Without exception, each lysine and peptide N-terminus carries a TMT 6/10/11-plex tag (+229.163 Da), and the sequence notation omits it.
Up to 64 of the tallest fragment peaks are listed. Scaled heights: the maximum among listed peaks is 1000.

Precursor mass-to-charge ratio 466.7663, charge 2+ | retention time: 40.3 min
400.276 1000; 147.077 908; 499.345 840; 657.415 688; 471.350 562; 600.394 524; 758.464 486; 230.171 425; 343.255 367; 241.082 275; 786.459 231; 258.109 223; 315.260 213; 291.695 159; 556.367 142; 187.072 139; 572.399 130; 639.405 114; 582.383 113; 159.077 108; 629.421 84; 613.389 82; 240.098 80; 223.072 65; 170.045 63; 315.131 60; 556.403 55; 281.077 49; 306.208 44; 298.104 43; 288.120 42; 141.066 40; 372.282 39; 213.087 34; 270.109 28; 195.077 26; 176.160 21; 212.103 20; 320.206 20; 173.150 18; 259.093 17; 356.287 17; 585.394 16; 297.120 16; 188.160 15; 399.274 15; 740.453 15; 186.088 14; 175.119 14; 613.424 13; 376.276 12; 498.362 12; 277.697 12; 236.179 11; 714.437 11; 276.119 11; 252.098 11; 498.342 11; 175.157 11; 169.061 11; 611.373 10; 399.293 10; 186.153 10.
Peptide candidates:
- LGVTGEQ (99%)
Chemical formula: C37[13C]4H70N9[15N]O14
Monoisotopic mass: 931.5178 Da
Error: +0.3 ppm
Intensity explained: 84%
Backbone bonds with an ion: 6 of 6
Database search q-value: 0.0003
From protein: Phosphate carrier protein, mitochondrial (Mpcp1, Q7JUS9)
Position in protein: 368-374
Taxon: Drosophila melanogaster
Observed mass: 931.518 Da
Peaks accounted for: 400.276 [b2], 147.077 [y1], 499.345 [b3], 657.415 [b5], 471.350 [a3], 600.394 [b4], 758.464 [a6], 230.171 [cleaved tag], 343.255 [b1], 786.459 [b6], 258.109 [y2-18], 315.260 [a1], 187.072 [int GE], 572.399 [a4], 639.405 [b5-18], 582.383 [b4-18], 159.077 [int TG], 629.421 [a5], 315.131 [y3-18], 288.120 [int TGE], 141.066 [int TG-18], 372.282 [a2], 270.109 [int TGE-18], 259.093 [y2-17], 276.119 [y2], 169.061 [int GE-18]

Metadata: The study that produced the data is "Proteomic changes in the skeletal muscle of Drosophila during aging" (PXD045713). The sample derives from Drosophila melanogaster. Thoraces (50 per sample) homogenised in 8 M urea, LysC/trypsin digestion, TMT 10-plex labelling, pooled, basic pH reverse-phase fractionation, acidic pH C18 nanoLC-MS/MS on Orbitrap Fusion, data-dependent HCD. Experimental condition: run type: fraction series; strain: w1118; material: thorax (skeletal muscle), male; mixed conditions: age 1 week and 8 weeks; fraction: 15. The protease used was trypsin. Instrument = Orbitrap Fusion; fragmentation = HCD.